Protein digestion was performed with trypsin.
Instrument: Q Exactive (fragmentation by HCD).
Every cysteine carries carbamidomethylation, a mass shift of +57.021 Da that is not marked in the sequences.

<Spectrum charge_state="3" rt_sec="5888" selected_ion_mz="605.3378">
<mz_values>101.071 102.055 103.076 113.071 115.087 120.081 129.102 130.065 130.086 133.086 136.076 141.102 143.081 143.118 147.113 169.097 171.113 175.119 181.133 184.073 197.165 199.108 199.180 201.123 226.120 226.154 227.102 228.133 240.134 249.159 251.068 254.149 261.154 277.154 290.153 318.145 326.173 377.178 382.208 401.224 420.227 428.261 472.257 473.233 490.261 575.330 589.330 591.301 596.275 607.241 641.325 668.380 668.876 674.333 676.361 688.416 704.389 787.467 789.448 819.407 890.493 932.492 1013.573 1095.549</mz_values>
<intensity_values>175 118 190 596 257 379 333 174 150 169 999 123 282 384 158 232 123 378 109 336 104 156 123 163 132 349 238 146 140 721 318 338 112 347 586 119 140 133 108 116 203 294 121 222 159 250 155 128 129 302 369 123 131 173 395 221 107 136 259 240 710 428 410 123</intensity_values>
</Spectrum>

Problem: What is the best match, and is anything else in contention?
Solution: AAAPAPPPQPEVLFPVGR [99%]

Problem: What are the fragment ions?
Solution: 101.07 is immonium Q, 102.06 is immonium E, 115.09 is a_2, 120.08 is immonium F, 143.08 is b_2, 175.12 is y_1, 382.21 is b_5, 428.26 is y_4, 575.33 is y_5, 668.38 is y_12++, 668.88 is y_12++ iso1, 688.42 is y_6, 1013.57 is y_9
Likely interfering peptide: IYLDISDEIK, 2+, precursor 604.82. Ions: 147.11 is y_1, 277.15 is b_2, 591.30 is y_5, 819.41 is y_7, 932.49 is y_8, 1095.55 is y_9